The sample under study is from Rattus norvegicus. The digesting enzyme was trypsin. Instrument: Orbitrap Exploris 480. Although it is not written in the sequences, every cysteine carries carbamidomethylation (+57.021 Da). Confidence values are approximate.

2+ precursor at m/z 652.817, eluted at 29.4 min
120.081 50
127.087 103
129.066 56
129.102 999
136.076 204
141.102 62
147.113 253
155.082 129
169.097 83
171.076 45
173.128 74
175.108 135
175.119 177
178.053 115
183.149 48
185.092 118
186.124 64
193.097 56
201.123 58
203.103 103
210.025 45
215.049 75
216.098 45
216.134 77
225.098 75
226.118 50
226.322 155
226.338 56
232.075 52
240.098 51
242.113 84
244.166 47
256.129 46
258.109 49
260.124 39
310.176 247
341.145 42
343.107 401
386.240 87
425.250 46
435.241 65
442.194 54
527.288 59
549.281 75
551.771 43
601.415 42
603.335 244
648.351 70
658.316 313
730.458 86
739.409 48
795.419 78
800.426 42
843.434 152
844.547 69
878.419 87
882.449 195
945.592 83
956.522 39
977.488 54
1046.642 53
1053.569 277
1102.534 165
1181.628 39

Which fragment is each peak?
147.11 → y1
435.24 → y3
549.28 → y4
648.35 → y5
795.42 → y6
882.45 → y7
1102.53 → y9
551.77 → y9++
203.10 → b2
260.12 → b3
129.10 → y1-H2O
185.09 → b2-H2O
242.11 → b3-H2O
175.11 → a2
120.08 → imm. F
136.08 → imm. Y

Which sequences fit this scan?
TTGYSFVNCKK
How sure: 0.99

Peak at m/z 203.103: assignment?
It is b2 at m/z 203.103: the first 2 residues (TT), charge 1+.